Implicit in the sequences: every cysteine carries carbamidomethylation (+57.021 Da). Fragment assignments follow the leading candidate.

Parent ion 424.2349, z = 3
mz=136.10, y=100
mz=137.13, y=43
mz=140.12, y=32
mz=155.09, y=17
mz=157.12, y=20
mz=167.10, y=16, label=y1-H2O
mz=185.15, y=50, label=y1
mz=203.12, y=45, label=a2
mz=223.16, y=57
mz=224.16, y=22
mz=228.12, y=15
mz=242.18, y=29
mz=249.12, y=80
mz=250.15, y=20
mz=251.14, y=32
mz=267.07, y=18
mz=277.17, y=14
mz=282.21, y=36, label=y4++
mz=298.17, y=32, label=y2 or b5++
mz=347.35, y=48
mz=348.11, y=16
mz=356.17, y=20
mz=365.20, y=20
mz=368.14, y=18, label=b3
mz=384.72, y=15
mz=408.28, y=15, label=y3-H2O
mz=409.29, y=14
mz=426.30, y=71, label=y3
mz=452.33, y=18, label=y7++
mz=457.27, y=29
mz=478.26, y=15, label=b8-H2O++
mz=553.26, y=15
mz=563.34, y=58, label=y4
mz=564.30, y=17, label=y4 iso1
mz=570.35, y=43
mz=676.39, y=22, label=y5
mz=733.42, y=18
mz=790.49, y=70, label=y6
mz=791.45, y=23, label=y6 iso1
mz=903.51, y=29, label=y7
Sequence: TEHINIHQLR[Label:13C(6)15N(4)]
Conf.: high
Elemental formula: C48[13C]6H89N15[15N]4O16
Precursor error: +0.9 ppm
Matched intensity: 42%
Protein match: Hematopoietic lineage cell-specific protein (HCLS1, P14317)
Protein's organism: Homo sapiens
Order taken from the database: T1-H3, Q8-L9

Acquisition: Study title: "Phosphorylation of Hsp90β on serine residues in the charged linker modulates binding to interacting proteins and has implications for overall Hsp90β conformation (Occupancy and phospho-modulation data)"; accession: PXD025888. Sample from Homo sapiens. Instrument of acquisition: Orbitrap Fusion. Expect fragment mass errors of up to 0.5 m/z.